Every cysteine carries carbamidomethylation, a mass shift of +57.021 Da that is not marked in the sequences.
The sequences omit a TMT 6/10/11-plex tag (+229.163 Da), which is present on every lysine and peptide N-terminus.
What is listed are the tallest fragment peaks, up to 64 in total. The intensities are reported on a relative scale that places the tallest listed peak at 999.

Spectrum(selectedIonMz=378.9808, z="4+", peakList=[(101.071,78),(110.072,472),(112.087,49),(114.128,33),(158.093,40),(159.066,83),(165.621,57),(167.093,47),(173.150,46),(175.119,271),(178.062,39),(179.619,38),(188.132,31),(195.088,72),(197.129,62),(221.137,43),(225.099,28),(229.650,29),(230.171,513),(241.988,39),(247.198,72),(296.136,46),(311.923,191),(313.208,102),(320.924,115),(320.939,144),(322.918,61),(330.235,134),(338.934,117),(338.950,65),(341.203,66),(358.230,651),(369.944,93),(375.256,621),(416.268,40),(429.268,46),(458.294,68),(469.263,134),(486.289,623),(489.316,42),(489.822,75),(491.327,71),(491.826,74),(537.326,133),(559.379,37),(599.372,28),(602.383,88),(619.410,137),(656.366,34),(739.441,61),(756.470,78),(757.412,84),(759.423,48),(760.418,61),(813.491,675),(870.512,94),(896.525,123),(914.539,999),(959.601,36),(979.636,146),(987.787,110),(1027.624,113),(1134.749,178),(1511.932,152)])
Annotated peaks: 101.071 (imm. Q), 110.072 (imm. H), 112.087 (imm. R-NH3), 158.093 (y1-NH3), 167.093 (internal GH-CO), 175.119 (y1), 195.088 (internal GH), 225.099 (internal HS), 230.171 (cleaved tag), 296.136 (internal TGH), 330.235 (a1), 358.230 (b1), 458.294 (a2), 469.263 (b2-NH3), 486.289 (b2), 599.372 (b3), 602.383 (y3-NH3), 619.410 (y3), 756.470 (y4), 813.491 (y5), 896.525 (y6-H2O), 914.539 (y6), 1027.624 (y7)
Peptide call: QQLTGHSKR
Est. probability: 0.99
Modifications: only the fixed ones | Precursor error: +0.2 ppm | Intensity explained: 60% | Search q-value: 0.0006 | Protein match: Talin-1 (TLN1, Q9Y490) | Location: 2267-2275 | Taxon: Homo sapiens | Observed mass: 1511.894 Da

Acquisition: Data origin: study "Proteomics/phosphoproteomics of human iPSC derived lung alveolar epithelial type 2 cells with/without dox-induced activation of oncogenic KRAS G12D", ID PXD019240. Species sampled: Homo sapiens. Sample details: strain: iPSC line with NKX2-1 GFP and SFTPC tdTomato reporters; material: iPSC-derived alveolar epithelial type 2 cells; genotype: doxycycline-inducible KRAS G12D in AAVS1; extract: whole proteome; tmt mix: doxycycline vs vehicle. The digesting enzyme was trypsin. The mass spectrometer used for acquisition was Q Exactive HF-X. Fragment peaks have been charge-reduced to 1+ wherever their charge could be determined.